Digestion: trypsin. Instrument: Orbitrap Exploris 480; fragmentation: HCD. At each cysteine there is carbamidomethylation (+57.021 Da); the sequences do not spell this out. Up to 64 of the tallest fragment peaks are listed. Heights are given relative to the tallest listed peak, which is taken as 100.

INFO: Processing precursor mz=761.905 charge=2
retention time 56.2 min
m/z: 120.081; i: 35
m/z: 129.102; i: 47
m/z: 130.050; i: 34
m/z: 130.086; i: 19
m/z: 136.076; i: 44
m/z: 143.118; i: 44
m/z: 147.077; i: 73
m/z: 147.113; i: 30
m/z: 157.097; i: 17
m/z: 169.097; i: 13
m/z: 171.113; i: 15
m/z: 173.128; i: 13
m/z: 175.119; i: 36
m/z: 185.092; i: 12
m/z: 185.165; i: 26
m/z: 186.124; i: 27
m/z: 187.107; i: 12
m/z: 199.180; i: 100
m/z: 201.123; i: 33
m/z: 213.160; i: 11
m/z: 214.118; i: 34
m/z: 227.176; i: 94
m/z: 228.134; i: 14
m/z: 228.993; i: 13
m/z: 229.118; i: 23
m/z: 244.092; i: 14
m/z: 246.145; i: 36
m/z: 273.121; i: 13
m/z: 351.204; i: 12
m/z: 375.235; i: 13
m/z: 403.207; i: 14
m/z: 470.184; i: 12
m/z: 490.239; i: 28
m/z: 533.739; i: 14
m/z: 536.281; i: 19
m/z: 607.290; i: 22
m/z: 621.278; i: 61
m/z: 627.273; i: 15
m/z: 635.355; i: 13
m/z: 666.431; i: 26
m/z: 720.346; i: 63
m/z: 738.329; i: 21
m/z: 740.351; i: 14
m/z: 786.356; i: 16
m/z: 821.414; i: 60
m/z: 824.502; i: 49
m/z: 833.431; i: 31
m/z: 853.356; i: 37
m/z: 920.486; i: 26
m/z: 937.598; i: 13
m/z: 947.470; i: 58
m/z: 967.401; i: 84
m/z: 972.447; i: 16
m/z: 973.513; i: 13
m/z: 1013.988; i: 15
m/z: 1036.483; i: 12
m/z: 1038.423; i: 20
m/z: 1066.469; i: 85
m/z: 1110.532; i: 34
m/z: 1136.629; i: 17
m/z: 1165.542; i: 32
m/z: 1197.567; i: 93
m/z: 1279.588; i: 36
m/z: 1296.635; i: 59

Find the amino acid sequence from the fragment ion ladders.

The precursor's neutral mass is 1521.795 Da, given m/z 761.905 and charge 2+.

For the y series, read from the C-terminus and start from water plus a proton (19.018):
y1 175.119: +156.101 = R
y 403.207: +228.088 = a gap consistent with M + P, or N + N
y 490.239: +87.032 = S
y 621.278: +131.039 = M
y 720.346: +99.068 = V
y 833.431: +113.085 = L/I
y 947.470: +114.039 = N
y 1110.532: +163.062 = Y
y 1197.567: +87.035 = S
y 1296.635: +99.068 = V
Gap between the last y ion and the whole peptide (MH+): 226.17 = maybe L/I + L/I

Partial sequence: {226.17}VSYNLVMS{228.088}R. L stands for leucine or isoleucine, which have the same mass.

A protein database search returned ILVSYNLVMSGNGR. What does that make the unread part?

IL accounts for the 226.17 gap (calc. 226.168).
GNG accounts for the 228.088 gap (calc. 228.086).
Total: 1521.797 Da calculated, 1521.795 Da from the precursor.

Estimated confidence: confident, 99%
Fragment assignments:
mz,ion
199.18,a2
227.18,b2
1197.57,y11
720.35,y7
621.28,y6
1296.64,y12
947.47,y9
136.08,Imm-Y
175.12,y1
1110.53,y10
833.43,y8
490.24,y5
403.21,y4